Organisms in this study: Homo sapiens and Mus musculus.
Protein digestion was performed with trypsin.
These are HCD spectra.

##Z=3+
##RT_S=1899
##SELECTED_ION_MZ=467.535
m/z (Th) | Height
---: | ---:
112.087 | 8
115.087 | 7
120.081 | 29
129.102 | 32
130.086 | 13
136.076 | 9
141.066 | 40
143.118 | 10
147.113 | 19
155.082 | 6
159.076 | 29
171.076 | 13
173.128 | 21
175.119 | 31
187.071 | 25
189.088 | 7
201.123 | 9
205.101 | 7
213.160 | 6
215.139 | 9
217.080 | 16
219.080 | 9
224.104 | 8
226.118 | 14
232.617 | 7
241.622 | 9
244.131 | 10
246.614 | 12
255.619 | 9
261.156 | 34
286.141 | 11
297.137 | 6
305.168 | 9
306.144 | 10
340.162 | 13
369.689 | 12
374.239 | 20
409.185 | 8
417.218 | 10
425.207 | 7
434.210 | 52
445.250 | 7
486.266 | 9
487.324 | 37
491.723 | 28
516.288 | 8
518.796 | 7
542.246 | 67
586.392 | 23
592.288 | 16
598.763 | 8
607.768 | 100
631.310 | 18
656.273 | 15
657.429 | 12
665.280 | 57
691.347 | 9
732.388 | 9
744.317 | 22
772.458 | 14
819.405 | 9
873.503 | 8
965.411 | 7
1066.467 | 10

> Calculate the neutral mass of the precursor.
A neutral mass of 1399.583 Da follows from (m/z − 1.00728) × 3.

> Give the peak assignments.
175.12 y1 +R, 305.17 y4^2+ +FMR, 369.69 y5^2+ +E, 434.21 y6^2+ +E, 491.72 y7^2+ +D, 542.25 y8^2+ +T, 607.77 y9^2+ +M, 665.28 y10^2+ +D, 187.07 b2 +AD, 425.21 y6-18^2+, 965.41 y7-17, 1066.47 y8-17, 598.76 y9-18^2+, 656.27 y10-18^2+, 159.08 a2, 189.09 int TD-28, 217.08 int TD, 112.09 imm. R-17, 120.08 imm. F

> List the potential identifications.
ADMTDEEFMRR
Probability: 99%

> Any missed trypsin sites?
The number of missed sites is 1: after R10.

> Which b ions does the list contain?
b2.

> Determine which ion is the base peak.
At m/z 607.768: y9^2+, corresponding to the last 9 residues (MTDEEFMRR), charge 2+.